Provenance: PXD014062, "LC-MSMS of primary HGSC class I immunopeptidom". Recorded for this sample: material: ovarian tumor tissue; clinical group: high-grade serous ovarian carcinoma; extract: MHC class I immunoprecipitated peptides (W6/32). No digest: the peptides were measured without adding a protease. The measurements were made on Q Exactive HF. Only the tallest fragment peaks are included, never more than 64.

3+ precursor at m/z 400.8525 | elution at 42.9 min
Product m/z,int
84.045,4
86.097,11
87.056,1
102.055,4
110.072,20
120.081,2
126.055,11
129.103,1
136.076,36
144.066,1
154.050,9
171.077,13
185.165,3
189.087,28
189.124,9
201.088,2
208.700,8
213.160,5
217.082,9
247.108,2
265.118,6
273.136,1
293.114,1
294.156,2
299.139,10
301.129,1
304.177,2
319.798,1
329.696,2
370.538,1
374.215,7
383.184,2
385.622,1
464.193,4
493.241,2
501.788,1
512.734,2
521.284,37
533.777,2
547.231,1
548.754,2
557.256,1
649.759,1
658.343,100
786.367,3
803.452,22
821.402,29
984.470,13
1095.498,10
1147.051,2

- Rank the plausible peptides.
  1. SEYYHFRQA - very strong, 99%

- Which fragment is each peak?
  {"y5": 658.343, "y4": 521.284, "immonium Y": 136.076, "y6": 821.402, "a2": 189.087, "immonium H": 110.072, "y7": 984.470, "y8-H2O": 1095.498, "b2": 217.082, "y3": 374.215, "int. EY-CO": 265.118, "immonium E": 102.055, "int. YYH": 464.193, "immonium E-H2O": 84.045, "immonium F": 120.081, "int. FR": 304.177, "y2-NH3": 201.088, "y8 2+": 557.256, "int. YH-CO": 273.136, "int. YH": 301.129, "int. EY": 293.114}

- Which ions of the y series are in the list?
  y3, y4, y5, y6, y7 and y8.